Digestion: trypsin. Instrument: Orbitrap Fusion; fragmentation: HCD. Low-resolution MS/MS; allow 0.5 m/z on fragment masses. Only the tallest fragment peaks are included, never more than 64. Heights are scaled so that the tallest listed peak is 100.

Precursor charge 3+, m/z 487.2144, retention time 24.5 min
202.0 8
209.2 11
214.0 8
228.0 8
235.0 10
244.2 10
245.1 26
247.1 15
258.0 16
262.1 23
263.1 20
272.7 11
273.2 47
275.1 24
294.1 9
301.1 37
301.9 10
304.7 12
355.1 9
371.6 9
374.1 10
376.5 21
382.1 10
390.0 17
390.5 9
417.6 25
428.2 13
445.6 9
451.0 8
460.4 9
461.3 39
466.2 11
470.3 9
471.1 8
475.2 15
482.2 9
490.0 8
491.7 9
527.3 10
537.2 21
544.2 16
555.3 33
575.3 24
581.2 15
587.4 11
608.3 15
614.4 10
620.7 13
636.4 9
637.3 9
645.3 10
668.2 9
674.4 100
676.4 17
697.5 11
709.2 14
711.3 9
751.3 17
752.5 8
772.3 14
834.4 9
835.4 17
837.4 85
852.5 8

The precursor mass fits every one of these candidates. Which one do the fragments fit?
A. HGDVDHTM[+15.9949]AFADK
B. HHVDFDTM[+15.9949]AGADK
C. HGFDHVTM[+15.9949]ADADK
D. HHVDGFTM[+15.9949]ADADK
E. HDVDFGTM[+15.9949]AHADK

Answer: B, HHVDFDTM[+15.9949]AGADK.

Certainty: confident, 99%
Peak assignments: a2 = 247.1; y2 = 262.1; b2 = 275.1; y6(2+) = 304.7; y7(2+) = 355.1; b3 = 374.1; y4 = 390.0; y5 = 461.3; b10-H2O(2+) = 555.3; y6 = 608.3; b5 = 636.4; y7 = 709.2; b6 = 751.3; b7 = 852.5